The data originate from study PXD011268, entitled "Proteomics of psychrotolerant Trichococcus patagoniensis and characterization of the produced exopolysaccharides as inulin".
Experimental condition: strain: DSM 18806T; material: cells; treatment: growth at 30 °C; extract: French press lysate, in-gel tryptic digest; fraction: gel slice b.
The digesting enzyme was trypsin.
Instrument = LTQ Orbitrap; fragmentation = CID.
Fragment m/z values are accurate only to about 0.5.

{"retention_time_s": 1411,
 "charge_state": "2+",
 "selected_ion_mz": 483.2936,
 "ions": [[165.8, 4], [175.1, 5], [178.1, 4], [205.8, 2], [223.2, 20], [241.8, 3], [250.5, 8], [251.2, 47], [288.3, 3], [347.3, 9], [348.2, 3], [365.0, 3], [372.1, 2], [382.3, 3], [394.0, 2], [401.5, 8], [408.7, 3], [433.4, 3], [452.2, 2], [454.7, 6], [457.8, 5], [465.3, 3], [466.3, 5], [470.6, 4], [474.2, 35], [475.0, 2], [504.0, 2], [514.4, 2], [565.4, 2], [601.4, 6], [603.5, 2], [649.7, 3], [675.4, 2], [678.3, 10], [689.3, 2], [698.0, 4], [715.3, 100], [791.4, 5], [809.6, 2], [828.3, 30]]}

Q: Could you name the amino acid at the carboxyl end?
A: Arginine, written R.

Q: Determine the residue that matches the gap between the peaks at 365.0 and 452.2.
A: The step is 87.2; serine (S) has residue mass 87.0 and matches it.

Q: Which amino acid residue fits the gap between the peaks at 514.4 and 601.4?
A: Difference 87.0, in line with serine (S) (residue mass 87.0).

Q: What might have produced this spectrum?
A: HLNSLIIR (probable)

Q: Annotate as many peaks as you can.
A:
715.3  y6
251.2  b2
474.2  precursor-H2O++
828.3  y7
223.2  a2
678.3  b6
347.3  b3-H2O
601.4  y5
791.4  b7
175.1  y1
288.3  y2
365.0  b3
514.4  y4
452.2  b4

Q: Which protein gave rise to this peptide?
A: Methylenetetrahydrofolate--tRNA-(uracil-5-)-methyltransferase TrmFO (trmFO, A0A2T5IKV3), residues 75 to 82.